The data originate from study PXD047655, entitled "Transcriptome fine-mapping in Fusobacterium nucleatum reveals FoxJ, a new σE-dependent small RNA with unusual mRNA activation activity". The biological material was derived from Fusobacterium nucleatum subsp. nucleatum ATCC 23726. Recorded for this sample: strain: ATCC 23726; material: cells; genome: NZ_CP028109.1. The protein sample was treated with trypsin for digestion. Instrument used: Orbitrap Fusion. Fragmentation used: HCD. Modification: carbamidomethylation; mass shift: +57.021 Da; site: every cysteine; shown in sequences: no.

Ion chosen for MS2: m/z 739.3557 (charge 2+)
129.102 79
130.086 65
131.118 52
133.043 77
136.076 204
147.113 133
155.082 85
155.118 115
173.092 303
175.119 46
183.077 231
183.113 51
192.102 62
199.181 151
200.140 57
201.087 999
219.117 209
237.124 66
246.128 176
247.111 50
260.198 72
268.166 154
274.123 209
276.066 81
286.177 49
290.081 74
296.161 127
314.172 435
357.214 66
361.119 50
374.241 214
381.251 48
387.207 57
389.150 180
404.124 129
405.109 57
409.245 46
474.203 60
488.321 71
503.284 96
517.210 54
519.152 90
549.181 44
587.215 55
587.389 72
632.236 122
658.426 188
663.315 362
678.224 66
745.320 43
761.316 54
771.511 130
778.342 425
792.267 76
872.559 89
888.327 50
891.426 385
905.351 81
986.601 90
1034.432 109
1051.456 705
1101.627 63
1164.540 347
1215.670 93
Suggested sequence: EAIICLDCENLK - 0.99
Precursor mass error: +1.1 ppm; Explained intensity: 70%; Cleavages seen: 10 of 11; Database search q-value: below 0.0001; Source protein: UDP-N-acetylmuramate--L-alanine ligase (murC, Q8RDQ2); Position in protein: 211-222; Precursor neutral mass: 1476.697 Da; Order taken from the database: E1-A2
Peak annotations: 147.113 = y1 | 260.198 = y2 | 374.241 = y3 | 503.284 = y4 | 663.315 = y5 | 778.342 = y6 | 891.426 = y7 | 1051.456 = y8 | 1164.540 = y9 | 201.087 = b2 | 314.172 = b3 | 129.102 = y1-18 | 130.086 = y1-17 | 357.214 = y3-17 | 761.316 = y6-17 | 1034.432 = y8-17 | 183.077 = b2-18 | 296.161 = b3-18 | 409.245 = b4-18 | 173.092 = a2 | 286.177 = a3 | 246.128 = internal IC-28 | 274.123 = internal IC | 276.066 = internal DC | 290.081 = internal CE | 387.207 = internal IIC | 389.150 = internal CLD | 404.124 = internal CEN | 405.109 = internal DCE | 517.210 = internal CENL | 519.152 = internal DCEN | 549.181 = internal CLDC | 133.043 = C(cam) immonium